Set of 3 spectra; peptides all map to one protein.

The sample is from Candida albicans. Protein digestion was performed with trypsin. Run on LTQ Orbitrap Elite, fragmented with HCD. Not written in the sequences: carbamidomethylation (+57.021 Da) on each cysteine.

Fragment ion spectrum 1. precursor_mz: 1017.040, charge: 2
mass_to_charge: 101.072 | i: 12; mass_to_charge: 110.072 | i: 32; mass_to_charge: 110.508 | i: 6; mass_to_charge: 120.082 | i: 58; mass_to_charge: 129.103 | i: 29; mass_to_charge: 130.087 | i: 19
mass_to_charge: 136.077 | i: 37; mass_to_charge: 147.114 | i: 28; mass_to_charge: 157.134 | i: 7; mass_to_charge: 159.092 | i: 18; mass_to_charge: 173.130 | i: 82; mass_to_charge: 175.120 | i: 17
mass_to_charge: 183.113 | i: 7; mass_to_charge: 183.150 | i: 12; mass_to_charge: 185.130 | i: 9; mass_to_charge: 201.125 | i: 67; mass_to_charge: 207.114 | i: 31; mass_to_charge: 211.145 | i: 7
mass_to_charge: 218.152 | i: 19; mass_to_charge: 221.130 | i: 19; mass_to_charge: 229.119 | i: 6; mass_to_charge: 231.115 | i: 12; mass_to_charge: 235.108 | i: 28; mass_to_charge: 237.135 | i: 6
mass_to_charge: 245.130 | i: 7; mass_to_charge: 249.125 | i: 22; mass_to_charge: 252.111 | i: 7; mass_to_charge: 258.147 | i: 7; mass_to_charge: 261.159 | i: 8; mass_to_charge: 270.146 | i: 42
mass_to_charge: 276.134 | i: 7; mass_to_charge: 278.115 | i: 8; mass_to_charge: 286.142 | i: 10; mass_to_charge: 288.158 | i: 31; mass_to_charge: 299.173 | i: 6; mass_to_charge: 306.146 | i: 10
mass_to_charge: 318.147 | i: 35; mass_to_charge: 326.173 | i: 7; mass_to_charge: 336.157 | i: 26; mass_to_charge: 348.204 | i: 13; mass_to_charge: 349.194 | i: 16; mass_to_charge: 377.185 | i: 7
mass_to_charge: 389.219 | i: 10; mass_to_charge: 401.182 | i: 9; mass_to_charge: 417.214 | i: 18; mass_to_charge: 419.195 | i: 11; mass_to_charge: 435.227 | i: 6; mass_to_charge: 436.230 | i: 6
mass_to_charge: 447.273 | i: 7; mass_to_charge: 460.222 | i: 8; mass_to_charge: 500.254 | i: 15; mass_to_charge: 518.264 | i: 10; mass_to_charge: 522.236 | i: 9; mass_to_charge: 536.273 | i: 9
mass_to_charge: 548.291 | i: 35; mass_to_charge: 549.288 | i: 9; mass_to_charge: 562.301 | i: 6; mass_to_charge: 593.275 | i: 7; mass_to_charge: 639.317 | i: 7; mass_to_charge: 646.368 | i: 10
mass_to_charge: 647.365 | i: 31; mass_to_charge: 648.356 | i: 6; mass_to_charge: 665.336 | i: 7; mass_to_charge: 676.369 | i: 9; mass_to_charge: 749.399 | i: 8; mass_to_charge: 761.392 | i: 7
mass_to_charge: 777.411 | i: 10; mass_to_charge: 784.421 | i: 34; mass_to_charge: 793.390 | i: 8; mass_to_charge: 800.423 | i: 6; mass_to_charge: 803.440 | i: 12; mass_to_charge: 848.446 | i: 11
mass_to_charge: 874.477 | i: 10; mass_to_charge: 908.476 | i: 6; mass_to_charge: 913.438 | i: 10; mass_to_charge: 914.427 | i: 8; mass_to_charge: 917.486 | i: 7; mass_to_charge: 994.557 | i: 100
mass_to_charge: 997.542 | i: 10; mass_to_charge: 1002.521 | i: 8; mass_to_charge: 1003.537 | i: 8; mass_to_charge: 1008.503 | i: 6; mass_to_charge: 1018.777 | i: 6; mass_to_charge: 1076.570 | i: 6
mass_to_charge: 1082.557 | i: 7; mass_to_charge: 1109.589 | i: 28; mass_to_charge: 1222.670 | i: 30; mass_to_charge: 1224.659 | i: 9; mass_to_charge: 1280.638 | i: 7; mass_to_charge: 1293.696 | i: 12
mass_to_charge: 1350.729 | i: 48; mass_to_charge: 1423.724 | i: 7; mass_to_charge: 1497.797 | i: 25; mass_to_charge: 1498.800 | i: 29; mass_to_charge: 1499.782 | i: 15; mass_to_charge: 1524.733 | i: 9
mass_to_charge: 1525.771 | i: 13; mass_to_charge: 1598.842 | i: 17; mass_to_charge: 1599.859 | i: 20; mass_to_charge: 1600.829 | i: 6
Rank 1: TVSFTFGALDPIHVAQMAK
Conf.: 0.99
Assignments: 101.072 is imm Q | 110.072 is imm H | 120.082 is imm F | 129.103 is y1-H2O | 130.087 is y1-NH3 | 147.114 is y1 | 157.134 is AL-CO internal | 173.130 is a2 | 183.113 is b2-H2O | 183.150 is PI-CO internal | 185.130 is AL internal | 201.125 is b2 | 207.114 is SF-CO internal | 211.145 is PI internal | 218.152 is y2 | 221.130 is FT-CO internal | 229.119 is LD internal | 231.115 is FT-H2O internal | 235.108 is SF internal | 237.135 is HV internal | 249.125 is FT internal | 270.146 is b3-H2O | 276.134 is FGA internal | 288.158 is b3 | 299.173 is VAQ internal | 306.146 is TFG internal | 318.147 is SFT-H2O internal | 326.173 is LDP internal | 336.157 is SFT internal | 348.204 is PIH internal | 349.194 is y3 | 377.185 is TFGA internal | 389.219 is FGAL internal | 417.214 is b4-H2O | 435.227 is b4 | 436.230 is HVAQ internal | 447.273 is PIHV internal | 460.222 is y4-NH3 | 518.264 is b5-H2O | 536.273 is b5 | 548.291 is y5 | 646.368 is PIHVAQ internal | 647.365 is y6 | 665.336 is b6-H2O | 749.399 is y14++ | 784.421 is y7 | 793.390 is b8-H2O | 908.476 is b17++ | 994.557 is y9 | 1109.589 is y10 | 1222.670 is y11 | 1293.696 is y12 | 1350.729 is y13 | 1497.797 is y14 | 1498.800 is y14 isotope | 1598.842 is y15 | 1599.859 is y15 isotope

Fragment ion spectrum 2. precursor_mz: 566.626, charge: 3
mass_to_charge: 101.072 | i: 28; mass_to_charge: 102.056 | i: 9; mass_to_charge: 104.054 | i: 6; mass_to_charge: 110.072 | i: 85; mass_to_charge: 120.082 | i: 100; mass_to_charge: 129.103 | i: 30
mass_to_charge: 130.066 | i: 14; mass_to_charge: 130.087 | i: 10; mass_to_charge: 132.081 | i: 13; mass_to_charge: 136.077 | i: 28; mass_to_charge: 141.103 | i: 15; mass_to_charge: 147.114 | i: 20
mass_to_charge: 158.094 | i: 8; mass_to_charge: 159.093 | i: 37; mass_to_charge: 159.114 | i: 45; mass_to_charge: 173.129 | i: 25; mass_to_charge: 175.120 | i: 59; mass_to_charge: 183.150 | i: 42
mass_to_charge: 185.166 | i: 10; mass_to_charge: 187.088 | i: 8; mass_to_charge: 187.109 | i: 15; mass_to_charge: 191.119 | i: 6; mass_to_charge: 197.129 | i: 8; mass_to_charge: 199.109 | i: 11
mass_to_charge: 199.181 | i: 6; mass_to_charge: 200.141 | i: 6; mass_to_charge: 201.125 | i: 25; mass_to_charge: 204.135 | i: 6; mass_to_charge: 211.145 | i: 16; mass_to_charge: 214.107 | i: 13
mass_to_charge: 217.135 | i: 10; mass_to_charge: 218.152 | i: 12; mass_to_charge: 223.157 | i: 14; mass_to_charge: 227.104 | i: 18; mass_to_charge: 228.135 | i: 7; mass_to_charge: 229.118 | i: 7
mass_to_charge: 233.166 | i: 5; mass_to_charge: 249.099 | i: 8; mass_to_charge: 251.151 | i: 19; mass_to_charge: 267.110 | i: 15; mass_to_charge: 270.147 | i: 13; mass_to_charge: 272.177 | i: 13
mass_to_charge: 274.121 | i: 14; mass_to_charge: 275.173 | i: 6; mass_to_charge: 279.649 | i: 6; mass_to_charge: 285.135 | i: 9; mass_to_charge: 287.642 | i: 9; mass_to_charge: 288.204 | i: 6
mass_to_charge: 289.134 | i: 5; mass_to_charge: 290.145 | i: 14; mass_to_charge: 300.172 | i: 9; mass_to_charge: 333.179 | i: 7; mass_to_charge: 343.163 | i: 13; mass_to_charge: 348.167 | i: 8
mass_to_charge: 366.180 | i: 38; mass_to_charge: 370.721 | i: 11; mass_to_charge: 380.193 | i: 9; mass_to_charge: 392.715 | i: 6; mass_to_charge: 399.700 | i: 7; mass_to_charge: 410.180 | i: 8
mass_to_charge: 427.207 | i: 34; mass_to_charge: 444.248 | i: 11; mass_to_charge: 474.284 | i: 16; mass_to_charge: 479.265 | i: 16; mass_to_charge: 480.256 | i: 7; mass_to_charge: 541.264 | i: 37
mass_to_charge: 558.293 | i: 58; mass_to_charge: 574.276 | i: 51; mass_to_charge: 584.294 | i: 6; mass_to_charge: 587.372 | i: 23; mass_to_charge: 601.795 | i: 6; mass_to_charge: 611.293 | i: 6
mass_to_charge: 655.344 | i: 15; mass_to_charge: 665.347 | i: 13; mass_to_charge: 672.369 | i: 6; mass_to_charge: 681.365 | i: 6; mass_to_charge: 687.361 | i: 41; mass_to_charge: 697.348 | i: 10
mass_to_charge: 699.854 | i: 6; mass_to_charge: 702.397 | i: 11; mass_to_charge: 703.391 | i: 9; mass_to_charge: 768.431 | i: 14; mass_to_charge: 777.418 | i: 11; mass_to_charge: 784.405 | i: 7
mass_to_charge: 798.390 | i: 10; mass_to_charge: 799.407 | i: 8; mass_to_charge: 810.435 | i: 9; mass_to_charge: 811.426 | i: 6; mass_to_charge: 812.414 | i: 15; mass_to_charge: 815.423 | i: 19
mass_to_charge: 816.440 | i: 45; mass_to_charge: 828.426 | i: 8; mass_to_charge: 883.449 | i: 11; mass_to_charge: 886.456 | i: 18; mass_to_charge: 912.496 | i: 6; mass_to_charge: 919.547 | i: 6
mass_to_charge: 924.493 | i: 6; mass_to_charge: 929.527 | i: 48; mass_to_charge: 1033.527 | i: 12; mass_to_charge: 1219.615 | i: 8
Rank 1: VEHLWFAQLFHDR
Conf.: 0.99
Assignments: 101.072 is imm Q | 102.056 is imm E | 110.072 is imm H | 120.082 is imm F | 158.094 is y1-NH3 | 159.093 is imm W | 175.120 is y1 | 201.125 is a2 | 214.107 is y3++ | 223.157 is HL-CO internal | 229.118 is b2 | 249.099 is EH-H2O internal | 251.151 is HL internal | 267.110 is EH internal | 272.177 is LW-CO internal | 285.135 is FH internal | 287.642 is y4++ | 290.145 is y2 | 300.172 is LW internal | 333.179 is b5++ | 348.167 is b3-H2O | 366.180 is b3 | 380.193 is EHL internal | 399.700 is y6-NH3++ | 410.180 is y3-NH3 | 427.207 is y3 | 479.265 is b4 | 574.276 is y4 | 601.795 is y9-NH3++ | 665.347 is b5 | 687.361 is y5 | 798.390 is y6-NH3 | 812.414 is b6 | 815.423 is y6 | 883.449 is b7 | 886.456 is y7 | 1033.527 is y8 | 1219.615 is y9

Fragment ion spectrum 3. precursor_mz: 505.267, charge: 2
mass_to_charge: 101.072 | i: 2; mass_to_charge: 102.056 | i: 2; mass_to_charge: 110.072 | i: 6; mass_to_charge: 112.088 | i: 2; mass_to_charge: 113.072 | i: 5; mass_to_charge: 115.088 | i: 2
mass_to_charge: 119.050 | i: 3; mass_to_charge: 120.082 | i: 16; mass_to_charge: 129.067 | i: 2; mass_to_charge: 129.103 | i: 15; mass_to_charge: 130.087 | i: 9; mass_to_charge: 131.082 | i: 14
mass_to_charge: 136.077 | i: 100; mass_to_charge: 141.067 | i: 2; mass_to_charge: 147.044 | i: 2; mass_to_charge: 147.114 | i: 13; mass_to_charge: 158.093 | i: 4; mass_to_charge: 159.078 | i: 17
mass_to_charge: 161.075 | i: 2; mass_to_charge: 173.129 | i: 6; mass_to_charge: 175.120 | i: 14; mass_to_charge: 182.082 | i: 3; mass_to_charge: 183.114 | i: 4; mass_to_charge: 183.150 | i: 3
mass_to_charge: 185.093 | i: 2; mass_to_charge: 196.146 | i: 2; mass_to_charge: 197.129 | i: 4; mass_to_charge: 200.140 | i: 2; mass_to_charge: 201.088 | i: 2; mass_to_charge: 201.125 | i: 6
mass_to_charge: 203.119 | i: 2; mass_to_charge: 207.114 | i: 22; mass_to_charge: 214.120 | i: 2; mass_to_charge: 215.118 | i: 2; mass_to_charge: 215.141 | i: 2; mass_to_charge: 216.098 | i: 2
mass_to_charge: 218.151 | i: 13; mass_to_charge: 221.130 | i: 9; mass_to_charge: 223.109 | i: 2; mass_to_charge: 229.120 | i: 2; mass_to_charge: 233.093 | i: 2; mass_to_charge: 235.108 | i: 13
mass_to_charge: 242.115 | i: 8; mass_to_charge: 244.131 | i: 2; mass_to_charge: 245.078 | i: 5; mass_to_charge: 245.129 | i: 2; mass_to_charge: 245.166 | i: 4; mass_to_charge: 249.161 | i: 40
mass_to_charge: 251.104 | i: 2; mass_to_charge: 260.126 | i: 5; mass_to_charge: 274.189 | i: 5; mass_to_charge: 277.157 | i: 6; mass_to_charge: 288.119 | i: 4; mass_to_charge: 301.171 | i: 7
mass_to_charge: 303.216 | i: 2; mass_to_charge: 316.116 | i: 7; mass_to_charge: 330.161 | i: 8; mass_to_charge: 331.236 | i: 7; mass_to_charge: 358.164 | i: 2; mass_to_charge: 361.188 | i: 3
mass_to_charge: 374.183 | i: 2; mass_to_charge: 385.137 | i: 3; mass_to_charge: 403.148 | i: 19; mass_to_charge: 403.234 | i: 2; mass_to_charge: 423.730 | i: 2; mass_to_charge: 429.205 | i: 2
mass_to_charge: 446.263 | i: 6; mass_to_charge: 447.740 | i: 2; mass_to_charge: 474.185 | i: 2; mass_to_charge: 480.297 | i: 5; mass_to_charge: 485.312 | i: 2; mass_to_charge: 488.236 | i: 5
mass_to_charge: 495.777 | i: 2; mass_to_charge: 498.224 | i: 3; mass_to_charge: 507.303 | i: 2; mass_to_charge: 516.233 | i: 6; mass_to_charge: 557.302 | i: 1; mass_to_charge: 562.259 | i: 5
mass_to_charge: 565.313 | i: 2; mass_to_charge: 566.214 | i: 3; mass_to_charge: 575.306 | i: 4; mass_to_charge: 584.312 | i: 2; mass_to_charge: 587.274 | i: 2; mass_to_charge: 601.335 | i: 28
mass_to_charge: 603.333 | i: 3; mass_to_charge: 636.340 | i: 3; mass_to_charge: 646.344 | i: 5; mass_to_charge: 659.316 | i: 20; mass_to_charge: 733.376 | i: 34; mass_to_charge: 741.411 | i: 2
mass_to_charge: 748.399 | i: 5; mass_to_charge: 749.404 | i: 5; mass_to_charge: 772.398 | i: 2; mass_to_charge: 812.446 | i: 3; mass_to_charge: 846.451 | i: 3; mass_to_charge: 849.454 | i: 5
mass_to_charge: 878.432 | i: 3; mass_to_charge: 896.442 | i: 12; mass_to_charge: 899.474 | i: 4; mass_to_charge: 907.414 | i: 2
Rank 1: IYSAEDIAK
Conf.: 0.99
Assignments: 102.056 is imm E | 129.103 is y1-H2O | 130.087 is y1-NH3 | 136.077 is imm Y | 147.114 is y1 | 200.140 is y2-H2O | 201.125 is y2-NH3 | 218.151 is y2 | 249.161 is a2 | 277.157 is b2 | 288.119 is SAE internal | 316.116 is AED internal | 331.236 is y3 | 358.164 is EDI internal | 403.148 is SAED internal | 446.263 is y4 | 557.302 is y5-H2O | 575.306 is y5 | 646.344 is y6 | 733.376 is y7 | 878.432 is y8-H2O | 896.442 is y8

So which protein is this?
Isocitrate lyase (ICL1, Q9P8Q7).

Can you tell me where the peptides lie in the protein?
IYSAEDIAK (37-45), TVSFTFGALDPIHVAQMAK (75-93), VEHLWFAQLFHDR (131-143).

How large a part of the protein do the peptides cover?
Coverage = 41/550 residues = 7%.